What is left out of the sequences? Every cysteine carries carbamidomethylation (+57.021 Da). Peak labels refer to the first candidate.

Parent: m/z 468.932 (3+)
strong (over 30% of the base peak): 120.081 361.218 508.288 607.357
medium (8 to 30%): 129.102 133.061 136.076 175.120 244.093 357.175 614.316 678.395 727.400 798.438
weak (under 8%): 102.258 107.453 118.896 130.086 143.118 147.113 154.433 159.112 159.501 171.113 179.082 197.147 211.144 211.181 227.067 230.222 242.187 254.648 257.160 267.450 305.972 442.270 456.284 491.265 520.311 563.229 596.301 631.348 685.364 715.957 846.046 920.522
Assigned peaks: 120.08 [imm F]; 143.12 [AV-CO internal]; 171.11 [AV internal]; 175.12 [y_1]; 227.07 [b_2-NH3]; 242.19 [LK internal]; 244.09 [b_2]; 254.65 [y_4++]; 257.16 [y_2-NH3]; 357.18 [b_3]; 361.22 [y_3]; 442.27 [KEIA internal]; 491.27 [y_4-NH3]; 508.29 [y_4]; 596.30 [b_5-H2O]; 607.36 [y_5]; 614.32 [b_5]; 678.40 [y_6]; 727.40 [b_6]; 798.44 [b_7]; 920.52 [y_8]
Best candidate: DQLKEIAVFSVR
Estimated probability: 99%
PTMs: none | Calculated mass: 1403.7773 Da | Cleavages seen: 9 of 11 | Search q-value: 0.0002 | Residues the ladder does not order: D1-Q2, S10-V11

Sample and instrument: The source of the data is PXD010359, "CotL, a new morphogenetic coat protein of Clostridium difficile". Organism: Clostridioides difficile 630. Conditions of this sample: strain: 630; material: spores; extract: total spore proteins, urea 8 M. Proteolysis: trypsin. Peptides were fragmented with HCD and the spectra were recorded on Q Exactive HF.